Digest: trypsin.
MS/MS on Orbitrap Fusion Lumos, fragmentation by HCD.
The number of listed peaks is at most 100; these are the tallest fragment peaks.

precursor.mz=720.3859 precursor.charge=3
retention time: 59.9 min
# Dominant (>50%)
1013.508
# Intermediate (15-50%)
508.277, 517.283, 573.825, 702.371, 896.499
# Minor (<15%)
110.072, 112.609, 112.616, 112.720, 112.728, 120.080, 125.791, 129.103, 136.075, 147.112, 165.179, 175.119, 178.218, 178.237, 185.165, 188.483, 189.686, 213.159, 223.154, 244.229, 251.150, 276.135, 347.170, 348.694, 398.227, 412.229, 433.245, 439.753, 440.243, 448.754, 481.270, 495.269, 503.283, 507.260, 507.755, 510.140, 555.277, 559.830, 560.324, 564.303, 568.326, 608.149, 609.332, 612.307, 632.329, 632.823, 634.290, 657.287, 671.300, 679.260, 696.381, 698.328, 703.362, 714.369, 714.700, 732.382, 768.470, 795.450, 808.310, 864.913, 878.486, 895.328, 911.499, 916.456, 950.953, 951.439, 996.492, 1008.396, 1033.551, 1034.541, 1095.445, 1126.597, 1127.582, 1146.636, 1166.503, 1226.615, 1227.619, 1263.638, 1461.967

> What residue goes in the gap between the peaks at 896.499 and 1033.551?
The gap comes to 137.052. The residue that fits is histidine (H), residue mass 137.059.

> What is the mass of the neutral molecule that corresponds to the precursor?
2158.136 Da, found by subtracting 1.00728 from the m/z and multiplying the difference by 3.

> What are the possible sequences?
RGASPVQVTHLPSGYGLTYR (confident)

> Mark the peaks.
110.072 → immonium H
136.075 → immonium Y
175.119 → y1
223.154 → internal HL-CO
251.150 → internal HL
348.694 → b7++
398.227 → b8++
439.753 → b9-H2O++
440.243 → b9-NH3++
448.754 → b9++
507.260 → y9++
508.277 → b10-H2O++
517.283 → b10++
555.277 → y10-NH3++
568.326 → b6
573.825 → b11++
609.332 → y5
632.329 → y11++
696.381 → b7
714.369 → parent-H2O+++
714.700 → parent-NH3+++
732.382 → y13++
795.450 → b8
878.486 → b9-H2O
896.499 → b9
911.499 → b18++
916.456 → y8
996.492 → y9-NH3
1013.508 → y9
1033.551 → b10
1126.597 → y10
1146.636 → b11
1263.638 → y11

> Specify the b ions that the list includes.
b6, b7, b8, b9, b10, b11 and b18.

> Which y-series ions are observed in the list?
y1, y5, y8, y9, y10, y11 and y13.

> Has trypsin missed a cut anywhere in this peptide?
The peptide has 1, after R1.